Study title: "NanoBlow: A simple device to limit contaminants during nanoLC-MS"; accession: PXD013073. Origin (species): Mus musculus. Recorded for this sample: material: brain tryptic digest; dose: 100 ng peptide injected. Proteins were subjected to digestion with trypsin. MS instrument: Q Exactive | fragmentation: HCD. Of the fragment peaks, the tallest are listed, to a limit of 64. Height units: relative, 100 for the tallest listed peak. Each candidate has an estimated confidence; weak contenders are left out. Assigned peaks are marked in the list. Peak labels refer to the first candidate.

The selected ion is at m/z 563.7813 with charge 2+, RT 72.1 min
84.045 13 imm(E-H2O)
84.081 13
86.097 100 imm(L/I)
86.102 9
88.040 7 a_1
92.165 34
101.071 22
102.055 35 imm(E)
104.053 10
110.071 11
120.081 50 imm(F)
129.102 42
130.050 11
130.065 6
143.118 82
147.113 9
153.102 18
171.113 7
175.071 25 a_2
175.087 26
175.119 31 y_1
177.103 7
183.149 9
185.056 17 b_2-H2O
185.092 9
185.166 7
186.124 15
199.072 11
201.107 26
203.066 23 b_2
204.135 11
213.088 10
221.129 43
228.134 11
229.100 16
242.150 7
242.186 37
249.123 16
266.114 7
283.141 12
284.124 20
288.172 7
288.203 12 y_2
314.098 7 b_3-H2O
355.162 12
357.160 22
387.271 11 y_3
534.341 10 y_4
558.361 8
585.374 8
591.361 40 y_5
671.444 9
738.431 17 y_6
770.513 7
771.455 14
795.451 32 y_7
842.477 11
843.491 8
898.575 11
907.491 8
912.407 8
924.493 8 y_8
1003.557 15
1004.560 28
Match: DSEGFGFVLR
Confidence: 99%
Not ruled out: none close
Molecular formula: C51H75N13O16; Calculated mass: 1125.5455 Da; Error: +2.3 ppm; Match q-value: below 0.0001; Neutral mass: 1125.548 Da; Residues whose order the peaks leave open: D1-S2